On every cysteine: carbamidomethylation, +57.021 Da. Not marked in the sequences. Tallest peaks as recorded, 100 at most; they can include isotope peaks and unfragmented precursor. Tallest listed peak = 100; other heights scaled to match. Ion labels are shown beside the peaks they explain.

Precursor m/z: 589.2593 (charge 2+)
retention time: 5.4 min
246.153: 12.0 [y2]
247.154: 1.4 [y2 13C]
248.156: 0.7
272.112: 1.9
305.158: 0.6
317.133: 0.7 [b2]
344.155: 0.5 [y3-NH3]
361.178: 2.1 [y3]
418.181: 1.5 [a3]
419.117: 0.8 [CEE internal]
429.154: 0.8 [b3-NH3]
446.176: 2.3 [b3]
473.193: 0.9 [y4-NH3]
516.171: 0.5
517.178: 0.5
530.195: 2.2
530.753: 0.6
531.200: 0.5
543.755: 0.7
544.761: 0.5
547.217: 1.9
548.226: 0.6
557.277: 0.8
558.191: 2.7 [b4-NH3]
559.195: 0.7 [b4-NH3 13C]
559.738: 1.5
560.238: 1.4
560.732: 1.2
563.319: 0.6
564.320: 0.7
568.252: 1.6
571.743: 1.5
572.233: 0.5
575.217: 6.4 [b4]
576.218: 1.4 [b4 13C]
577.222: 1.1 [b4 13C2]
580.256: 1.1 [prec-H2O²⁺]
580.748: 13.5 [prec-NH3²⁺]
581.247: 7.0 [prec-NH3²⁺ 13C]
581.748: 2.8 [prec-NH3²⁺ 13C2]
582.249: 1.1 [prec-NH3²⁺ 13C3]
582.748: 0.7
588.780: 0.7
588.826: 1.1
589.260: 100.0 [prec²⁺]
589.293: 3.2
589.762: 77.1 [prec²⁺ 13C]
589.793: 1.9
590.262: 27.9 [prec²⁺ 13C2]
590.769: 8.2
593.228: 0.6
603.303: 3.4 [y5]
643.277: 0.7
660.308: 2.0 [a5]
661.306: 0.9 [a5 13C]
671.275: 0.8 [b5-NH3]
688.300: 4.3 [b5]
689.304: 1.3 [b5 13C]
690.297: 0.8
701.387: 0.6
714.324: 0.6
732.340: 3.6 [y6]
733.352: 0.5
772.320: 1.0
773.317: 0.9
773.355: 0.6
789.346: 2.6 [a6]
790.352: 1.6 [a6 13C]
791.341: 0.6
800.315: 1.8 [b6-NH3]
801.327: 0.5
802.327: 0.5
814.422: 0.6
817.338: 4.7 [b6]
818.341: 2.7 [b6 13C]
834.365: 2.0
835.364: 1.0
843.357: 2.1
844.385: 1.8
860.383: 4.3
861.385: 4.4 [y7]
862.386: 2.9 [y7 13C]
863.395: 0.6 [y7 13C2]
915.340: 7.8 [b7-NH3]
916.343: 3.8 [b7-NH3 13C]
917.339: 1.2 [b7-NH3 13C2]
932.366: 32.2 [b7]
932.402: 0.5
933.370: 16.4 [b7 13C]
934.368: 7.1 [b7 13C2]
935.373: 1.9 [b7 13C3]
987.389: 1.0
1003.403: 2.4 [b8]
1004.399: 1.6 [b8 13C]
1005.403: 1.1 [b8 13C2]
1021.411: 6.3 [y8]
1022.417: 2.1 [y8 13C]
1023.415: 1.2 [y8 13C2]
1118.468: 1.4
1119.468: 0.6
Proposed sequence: RCEELEDAR
ID confidence: 0.99
PTMs: only the fixed ones
Elemental formula: C45H76N16O19S
Theoretical neutral mass: 1176.5193 Da
Mass error: -13.0 ppm
Bond coverage: 8 of 8
Measured neutral mass: 1176.504 Da
Residues the ladder does not order: none

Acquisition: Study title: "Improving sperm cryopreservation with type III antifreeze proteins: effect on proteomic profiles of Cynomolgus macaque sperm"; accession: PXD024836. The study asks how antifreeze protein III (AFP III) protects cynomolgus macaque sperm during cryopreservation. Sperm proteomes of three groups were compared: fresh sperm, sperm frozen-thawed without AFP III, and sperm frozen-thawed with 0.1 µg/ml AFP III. Sample details: organism: Macaca fascicularis; material: sperm. Protein cleavage by trypsin. The mass spectrometer was timsTOF Pro.